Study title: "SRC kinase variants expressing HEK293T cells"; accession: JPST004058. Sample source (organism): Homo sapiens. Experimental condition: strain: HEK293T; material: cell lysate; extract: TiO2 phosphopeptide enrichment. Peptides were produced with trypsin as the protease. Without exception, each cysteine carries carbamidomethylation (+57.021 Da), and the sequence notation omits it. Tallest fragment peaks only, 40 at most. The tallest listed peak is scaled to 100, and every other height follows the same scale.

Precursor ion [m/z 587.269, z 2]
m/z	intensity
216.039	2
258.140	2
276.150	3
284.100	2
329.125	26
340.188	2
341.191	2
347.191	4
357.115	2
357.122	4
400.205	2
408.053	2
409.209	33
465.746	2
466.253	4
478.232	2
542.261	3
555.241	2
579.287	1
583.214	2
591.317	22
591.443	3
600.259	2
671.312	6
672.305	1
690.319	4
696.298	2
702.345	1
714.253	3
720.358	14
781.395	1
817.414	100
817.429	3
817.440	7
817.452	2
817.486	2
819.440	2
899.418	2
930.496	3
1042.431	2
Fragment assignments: 347.191: y3 | 478.232: y4 | 591.317: y5 | 720.358: y6 | 817.414: y7 | 409.209: y7(2+) | 930.496: y8 | 465.746: y8(2+) | 357.122: b2 | 583.214: b4 | 696.298: b5 | 702.345: y6-18 | 400.205: y7-18(2+) | 216.039: a1 | 329.125: a2 | 340.188: internal LPE | 542.261: internal PELMA
Peptide: Y(+79.97)LPELMAEK
Reliability: 99%
Also possible: none
Elemental formula: C50H81N10O18PS | Monoisotopic mass: 1172.5189 Da | Backbone bonds with an ion: 6 of 8 | Observed mass: 1172.523 Da